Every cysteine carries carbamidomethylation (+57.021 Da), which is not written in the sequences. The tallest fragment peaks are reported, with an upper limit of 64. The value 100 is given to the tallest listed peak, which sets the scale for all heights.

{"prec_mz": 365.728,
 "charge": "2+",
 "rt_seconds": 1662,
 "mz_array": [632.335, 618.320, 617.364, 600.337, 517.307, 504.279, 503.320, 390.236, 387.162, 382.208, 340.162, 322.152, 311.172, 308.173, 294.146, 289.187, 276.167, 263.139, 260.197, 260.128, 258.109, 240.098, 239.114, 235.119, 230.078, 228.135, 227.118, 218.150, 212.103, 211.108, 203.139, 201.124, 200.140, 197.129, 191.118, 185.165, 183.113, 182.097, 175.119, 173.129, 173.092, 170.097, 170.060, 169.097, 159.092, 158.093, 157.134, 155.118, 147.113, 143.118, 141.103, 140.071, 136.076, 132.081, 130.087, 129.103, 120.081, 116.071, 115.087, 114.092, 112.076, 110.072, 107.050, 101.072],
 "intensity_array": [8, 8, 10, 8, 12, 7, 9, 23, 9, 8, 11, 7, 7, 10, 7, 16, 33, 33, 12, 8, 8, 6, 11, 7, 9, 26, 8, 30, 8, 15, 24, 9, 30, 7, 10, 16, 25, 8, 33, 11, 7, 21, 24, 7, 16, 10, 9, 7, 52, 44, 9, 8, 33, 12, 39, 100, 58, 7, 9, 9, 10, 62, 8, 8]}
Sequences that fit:
- LNTLAAK - medium, 65%
- LNITAAK - very low, 20%
Measured neutral mass: 729.441 Da
Fragment matches under the best match: {"y1-H2O": 129.103, "y1-NH3": 130.087, "y1": 147.113, "a2": 200.140, "y2-NH3": 201.124, "b2-NH3": 211.108, "y2": 218.150, "b2": 228.135, "y3": 289.187, "b3-H2O": 311.172, "y5": 503.320, "y6-NH3": 600.337, "y6": 617.364}

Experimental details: The sample under study is from Equus caballus. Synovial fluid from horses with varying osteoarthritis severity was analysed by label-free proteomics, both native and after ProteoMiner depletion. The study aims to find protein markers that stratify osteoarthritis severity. The sample: material: synovial fluid; extract: ProteoMiner depleted. For digestion, trypsin was used. The mass spectrometer was Q Exactive.